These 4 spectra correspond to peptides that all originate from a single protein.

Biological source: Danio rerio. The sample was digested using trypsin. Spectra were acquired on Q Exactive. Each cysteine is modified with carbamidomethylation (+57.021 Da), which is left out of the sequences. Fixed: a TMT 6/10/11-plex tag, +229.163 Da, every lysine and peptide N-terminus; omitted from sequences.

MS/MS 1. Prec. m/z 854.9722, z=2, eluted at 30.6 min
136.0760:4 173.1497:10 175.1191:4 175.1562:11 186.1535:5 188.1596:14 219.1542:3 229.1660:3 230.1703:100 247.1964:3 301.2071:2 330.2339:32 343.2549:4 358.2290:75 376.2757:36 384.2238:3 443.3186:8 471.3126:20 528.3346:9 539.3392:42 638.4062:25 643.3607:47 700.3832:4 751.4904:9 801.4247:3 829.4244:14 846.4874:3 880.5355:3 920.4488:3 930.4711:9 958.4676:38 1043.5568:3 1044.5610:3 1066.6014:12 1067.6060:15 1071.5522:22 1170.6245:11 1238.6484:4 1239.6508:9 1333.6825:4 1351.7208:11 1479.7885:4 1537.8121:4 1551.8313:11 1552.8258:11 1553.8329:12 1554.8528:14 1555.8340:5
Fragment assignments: y1 at 376.2757, y2 at 539.3392, y3 at 638.4062, y4 at 751.4904, y5 at 880.5355, y7 at 1066.6014, y9 at 1238.6484, y10 at 1351.7208, b1 at 358.2290, b2 at 471.3126, b3 at 528.3346, b4 at 643.3607, b5 at 700.3832, b6 at 829.4244, b7 at 958.4676, b8 at 1071.5522, b9 at 1170.6245, b10 at 1333.6825, a1 at 330.2339, a2 at 443.3186, a6 at 801.4247, a7 at 930.4711, a8 at 1043.5568, imm. Y at 136.0760, cleaved tag at 230.1703, a8 isotope at 1044.5610, y7 isotope at 1067.6060
Proposed sequence: QIGDGEEIVYK, probability 99%

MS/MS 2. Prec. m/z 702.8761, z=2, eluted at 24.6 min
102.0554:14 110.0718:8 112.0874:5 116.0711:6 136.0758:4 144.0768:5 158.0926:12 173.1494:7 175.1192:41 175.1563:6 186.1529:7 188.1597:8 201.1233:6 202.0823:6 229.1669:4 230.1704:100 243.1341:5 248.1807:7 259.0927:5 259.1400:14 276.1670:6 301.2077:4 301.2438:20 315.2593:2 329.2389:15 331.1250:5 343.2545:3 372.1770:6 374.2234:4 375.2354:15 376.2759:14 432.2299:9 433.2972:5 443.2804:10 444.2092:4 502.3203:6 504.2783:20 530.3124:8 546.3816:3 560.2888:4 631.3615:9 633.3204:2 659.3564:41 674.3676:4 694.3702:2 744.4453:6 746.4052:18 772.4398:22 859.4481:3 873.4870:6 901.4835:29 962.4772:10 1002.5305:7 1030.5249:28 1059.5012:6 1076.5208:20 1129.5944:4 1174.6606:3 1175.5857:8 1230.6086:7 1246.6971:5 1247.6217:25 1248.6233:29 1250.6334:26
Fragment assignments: y1 at 175.1192, y2 at 276.1670, y3 at 375.2354, y4 at 504.2783, y5 at 633.3204, y6 at 746.4052, y8 at 962.4772, y9 at 1076.5208, b1 at 329.2389, b2 at 443.2804, b3 at 530.3124, b4 at 659.3564, b5 at 772.4398, b6 at 901.4835, b7 at 1030.5249, b8 at 1129.5944, y1-NH3 at 158.0926, y2-NH3 at 259.1400, y9-NH3 at 1059.5012, a1 at 301.2438, a3 at 502.3203, a4 at 631.3615, a5 at 744.4453, a6 at 873.4870, a7 at 1002.5305, prec-NH3++ at 694.3702, int(VT) at 201.1233, int(NS) at 202.0823, int(EL) at 243.1341, int(EE) at 259.0927, int(NSE) at 331.1250, int(ELE) at 372.1770, int(NSEL) at 444.2092, imm. E at 102.0554, imm. R-NH3 at 112.0874, cleaved tag at 230.1704
Proposed sequence: VNSELEEVTR, probability 99%

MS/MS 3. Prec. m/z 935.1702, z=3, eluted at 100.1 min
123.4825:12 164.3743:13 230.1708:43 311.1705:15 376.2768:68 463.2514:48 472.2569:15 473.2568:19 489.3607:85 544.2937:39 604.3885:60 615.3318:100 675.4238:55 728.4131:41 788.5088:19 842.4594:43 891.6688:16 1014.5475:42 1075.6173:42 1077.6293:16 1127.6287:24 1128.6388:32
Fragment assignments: y1 at 376.2768, y2 at 489.3607, y3 at 604.3885, y4 at 675.4238, y5 at 788.5088, y8 at 1075.6173, b2 at 473.2568, b3 at 544.2937, b4 at 615.3318, b5 at 728.4131, b6 at 842.4594, b8 at 1014.5475, b9 at 1127.6287, cleaved tag at 230.1708, b9 isotope at 1128.6388
Proposed sequence: NEAALNTALSENASLSAELADLK, probability 99%

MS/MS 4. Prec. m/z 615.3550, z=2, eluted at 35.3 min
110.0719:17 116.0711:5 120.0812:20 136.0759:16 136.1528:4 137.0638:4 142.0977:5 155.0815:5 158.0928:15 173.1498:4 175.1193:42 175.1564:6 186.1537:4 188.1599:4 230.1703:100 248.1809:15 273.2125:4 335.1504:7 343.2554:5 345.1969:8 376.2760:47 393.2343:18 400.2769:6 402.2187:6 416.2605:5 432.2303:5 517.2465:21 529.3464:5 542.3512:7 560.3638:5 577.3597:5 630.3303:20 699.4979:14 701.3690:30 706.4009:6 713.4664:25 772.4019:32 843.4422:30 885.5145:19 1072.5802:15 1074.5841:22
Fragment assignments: y1 at 175.1193, y5 at 529.3464, y7 at 713.4664, y9 at 885.5145, b1 at 345.1969, b2 at 402.2187, b3 at 517.2465, b4 at 630.3303, b5 at 701.3690, b6 at 772.4019, b7 at 843.4422, y1-NH3 at 158.0928, cleaved tag at 230.1703
Proposed sequence: DGDLAAALVR, probability 99%

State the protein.
Lamin-B2 (lmnb2, B3DFN3).

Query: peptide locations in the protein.
VNSELEEVTR (104-113), DGDLAAALVR (119-128), NEAALNTALSENASLSAELADLK (139-161), QIGDGEEIVYK (472-482).

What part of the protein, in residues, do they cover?
Sequence coverage: 54/583 residues, 9%.